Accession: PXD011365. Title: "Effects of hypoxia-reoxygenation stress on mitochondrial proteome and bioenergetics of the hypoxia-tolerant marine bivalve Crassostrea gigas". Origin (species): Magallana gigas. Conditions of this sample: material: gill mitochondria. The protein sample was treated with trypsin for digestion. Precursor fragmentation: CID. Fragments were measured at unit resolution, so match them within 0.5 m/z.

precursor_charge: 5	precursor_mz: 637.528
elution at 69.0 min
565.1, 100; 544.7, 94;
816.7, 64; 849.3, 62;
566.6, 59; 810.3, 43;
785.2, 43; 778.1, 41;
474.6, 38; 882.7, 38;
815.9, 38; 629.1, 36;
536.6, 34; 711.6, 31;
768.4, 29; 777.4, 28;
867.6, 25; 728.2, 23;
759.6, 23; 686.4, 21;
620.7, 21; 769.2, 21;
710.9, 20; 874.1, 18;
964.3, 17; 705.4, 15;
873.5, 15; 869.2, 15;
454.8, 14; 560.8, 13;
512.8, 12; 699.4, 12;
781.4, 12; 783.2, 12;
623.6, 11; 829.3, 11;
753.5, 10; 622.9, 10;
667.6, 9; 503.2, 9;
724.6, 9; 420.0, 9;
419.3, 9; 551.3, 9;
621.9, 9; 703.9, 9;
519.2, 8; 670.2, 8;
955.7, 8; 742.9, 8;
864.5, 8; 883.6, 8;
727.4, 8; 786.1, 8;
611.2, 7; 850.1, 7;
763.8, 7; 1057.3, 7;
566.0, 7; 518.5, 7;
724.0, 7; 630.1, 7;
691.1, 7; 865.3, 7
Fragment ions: 419.3 y(3); 454.8 y(8)++; 710.9 y(12)++; 815.9 y(14)++; 611.2 y(16)+++; 728.2 b(15)++; 777.4 b(16)++; 882.7 b(18)++; 964.3 b(19)++; 1057.3 b(21)++; 873.5 b(18)-H2O++
Candidate peptides:
#1 TTGIVLDSGDGVTHTVPIYEGYALPHAIMR - fairly high, 90%
PTMs: none
Share of listed intensity explained: 16%
Backbone bonds with an ion: 8 of 29
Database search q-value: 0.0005